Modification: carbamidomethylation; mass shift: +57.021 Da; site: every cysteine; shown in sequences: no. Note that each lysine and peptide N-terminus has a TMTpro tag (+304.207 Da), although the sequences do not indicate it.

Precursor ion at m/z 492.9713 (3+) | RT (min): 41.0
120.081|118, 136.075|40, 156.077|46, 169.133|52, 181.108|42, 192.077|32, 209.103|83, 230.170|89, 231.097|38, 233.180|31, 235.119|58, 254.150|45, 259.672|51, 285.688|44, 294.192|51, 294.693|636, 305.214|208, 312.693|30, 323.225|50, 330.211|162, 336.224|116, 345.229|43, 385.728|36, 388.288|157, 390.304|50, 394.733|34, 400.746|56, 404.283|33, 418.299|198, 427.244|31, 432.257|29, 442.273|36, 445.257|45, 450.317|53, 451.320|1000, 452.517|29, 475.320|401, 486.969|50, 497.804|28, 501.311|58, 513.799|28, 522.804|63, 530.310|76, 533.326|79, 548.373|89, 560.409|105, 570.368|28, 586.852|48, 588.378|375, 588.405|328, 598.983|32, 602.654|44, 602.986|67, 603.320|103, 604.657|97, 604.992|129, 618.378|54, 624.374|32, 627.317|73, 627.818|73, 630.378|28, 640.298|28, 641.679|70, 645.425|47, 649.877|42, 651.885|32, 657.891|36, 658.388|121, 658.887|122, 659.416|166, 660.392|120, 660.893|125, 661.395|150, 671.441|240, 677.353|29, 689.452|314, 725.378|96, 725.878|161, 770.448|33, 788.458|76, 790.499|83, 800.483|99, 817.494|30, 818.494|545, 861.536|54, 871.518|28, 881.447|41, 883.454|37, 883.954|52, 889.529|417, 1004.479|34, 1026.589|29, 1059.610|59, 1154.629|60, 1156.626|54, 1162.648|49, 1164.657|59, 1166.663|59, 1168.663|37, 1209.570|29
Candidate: LGLTEAHK, almost certain, 99%
Calculated monoisotopic mass: 1475.8957 Da | Error: -2.5 ppm | Taxon: Homo sapiens | Measured neutral mass: 1475.892 Da
Peak annotations: 451.320: y1, 294.693: y2^2+, 818.494: b5, 889.529: b6, 475.320: b2, 588.378: y2, 588.405: b3, 689.452: b4, 671.441: b4-H2O, 305.214: whole tag, 418.299: b1, 659.416: y3, 330.211: y3^2+, 560.409: a3, 800.483: b5-H2O, 209.103: internal-AH, 790.499: a5, 530.310: y7^2+, 788.458: y4, 1059.610: y7, 861.536: a6, 390.304: a1, 486.969: parent-H2O^3+, 445.257: y5^2+, 181.108: internal-AH-CO, 231.097: internal-TE, 385.728: y4-H2O^2+, 394.733: y4^2+, 770.448: y4-H2O, 1026.589: b7, 570.368: y2-H2O, 871.518: b6-H2O, 513.799: b7^2+

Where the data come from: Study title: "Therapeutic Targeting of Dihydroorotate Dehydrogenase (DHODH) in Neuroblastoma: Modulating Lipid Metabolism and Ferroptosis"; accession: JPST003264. The sample comes from Homo sapiens. Sample details: strain: SK-N-BE(2)C; material: cells; medium: DMEM with 10% fetal bovine serum; mixed conditions: Regorafenib vs DMSO vehicle, DHODH shRNA knockdown vs LacZ control; fraction: fraction 7. The sample was digested using trypsin. Mass spectrometer Orbitrap Fusion Lumos, fragmentation HCD.